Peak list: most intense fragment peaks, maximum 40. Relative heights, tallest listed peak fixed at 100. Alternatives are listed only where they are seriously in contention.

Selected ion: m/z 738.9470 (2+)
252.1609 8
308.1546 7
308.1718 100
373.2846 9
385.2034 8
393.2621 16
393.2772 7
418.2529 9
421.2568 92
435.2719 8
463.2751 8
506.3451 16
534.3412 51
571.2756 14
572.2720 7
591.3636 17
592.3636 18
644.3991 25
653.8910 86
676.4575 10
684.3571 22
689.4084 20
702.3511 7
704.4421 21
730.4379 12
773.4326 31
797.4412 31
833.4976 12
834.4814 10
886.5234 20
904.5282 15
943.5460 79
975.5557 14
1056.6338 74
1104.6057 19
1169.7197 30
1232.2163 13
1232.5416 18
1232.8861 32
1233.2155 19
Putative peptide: VAHLLGIEAAELIK
Probability: 99%
Modified residues: none | Formula: C68H117N17O19 | Calculated monoisotopic mass: 1475.8712 Da | Precursor mass error: +5.6 ppm | Intensity explained: 76% | Cleavages seen: 11 of 13 | Measured neutral mass: 1475.879 Da | Residues the ladder does not order: L12-K14
Labelled peaks: {"b3": 308.1718, "y3": 373.2846, "a4": 393.2621, "b4": 421.2568, "int. AHLL": 435.2719, "y9-H2O^2+": 463.2751, "a5": 506.3451, "b5": 534.3412, "b6": 591.3636, "y6": 644.3991, "y12^2+": 653.8910, "y13^2+": 689.4084, "b7": 704.4421, "precursor-NH3^2+": 730.4379, "y7": 773.4326, "b8": 833.4976, "y8": 886.5234, "b9": 904.5282, "y9": 943.5460, "b10": 975.5557, "y10": 1056.6338, "b11": 1104.6057, "y11": 1169.7197}

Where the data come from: Sample origin: Adineta vaga. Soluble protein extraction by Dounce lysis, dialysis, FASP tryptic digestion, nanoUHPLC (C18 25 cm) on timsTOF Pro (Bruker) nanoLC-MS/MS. Conditions of this sample: material: whole animal soluble protein extract. The peptides come from proteins digested with trypsin. Run on timsTOF Pro.